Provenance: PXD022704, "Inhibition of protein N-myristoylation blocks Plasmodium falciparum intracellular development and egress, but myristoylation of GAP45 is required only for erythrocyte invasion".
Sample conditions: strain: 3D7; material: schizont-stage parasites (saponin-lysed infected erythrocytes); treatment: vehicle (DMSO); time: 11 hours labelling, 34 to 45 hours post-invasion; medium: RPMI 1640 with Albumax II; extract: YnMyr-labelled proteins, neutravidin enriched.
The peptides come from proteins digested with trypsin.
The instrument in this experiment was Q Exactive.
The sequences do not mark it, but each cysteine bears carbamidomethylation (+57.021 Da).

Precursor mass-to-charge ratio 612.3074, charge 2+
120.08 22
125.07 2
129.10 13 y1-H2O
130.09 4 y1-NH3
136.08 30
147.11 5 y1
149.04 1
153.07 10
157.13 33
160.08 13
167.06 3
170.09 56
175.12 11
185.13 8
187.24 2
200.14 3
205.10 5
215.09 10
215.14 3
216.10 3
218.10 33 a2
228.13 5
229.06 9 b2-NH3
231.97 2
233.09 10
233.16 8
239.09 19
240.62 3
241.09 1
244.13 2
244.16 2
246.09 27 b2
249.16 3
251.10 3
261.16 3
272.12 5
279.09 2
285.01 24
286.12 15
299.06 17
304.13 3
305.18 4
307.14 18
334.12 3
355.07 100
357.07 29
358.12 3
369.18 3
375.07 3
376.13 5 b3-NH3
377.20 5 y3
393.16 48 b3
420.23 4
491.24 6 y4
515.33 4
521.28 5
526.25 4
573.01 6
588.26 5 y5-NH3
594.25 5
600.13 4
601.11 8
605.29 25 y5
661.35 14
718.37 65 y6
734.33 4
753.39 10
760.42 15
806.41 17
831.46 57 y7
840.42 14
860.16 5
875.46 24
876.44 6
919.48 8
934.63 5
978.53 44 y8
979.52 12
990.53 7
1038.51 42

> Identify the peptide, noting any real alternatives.
NMFILNNTEK (0.99)

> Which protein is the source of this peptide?
Alpha/beta hydrolase, putative (PF3D7_0403800, Q8I1Z1), residues 263 to 272.

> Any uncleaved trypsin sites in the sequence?
No site was missed.

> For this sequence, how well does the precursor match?
Calc. m/z 612.3081, error -1.1 ppm.